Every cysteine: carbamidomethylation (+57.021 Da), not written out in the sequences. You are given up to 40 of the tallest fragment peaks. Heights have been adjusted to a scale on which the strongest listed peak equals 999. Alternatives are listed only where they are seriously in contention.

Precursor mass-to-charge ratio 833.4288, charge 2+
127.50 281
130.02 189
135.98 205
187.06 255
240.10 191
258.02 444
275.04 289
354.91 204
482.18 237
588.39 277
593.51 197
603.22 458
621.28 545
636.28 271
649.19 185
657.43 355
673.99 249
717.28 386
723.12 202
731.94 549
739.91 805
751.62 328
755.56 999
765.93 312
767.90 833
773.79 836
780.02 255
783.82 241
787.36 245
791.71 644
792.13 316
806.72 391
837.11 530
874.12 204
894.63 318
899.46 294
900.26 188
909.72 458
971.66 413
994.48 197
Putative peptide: VWEKEDIYLSQQK (prob. 99%)
Modified residues: none | Chemical formula: C76H116N18O24 | Calculated monoisotopic mass: 1664.8410 Da | Precursor mass error: +1.2 ppm | Explained intensity: 15% | Backbone bonds with an ion: 5 of 12 | Measured neutral mass: 1664.843 Da
Peak assignments:
- y2 +QK, 275.04
- y5 +LSQ, 603.22
- y8 +DIY, 994.48
- y12^2, 783.82
- b6, 787.36
- y1-NH3, 130.02
- a2, 258.02
- immonium Y, 135.98

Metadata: The sample originates from Trichodesmium erythraeum IMS101. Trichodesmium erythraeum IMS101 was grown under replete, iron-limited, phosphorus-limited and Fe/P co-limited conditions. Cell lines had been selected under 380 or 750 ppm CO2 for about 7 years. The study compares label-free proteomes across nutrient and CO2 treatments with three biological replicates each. The enzyme used for digestion was trypsin. Spectra from Orbitrap Fusion. The fragment scans are low resolution (about ±0.5 m/z).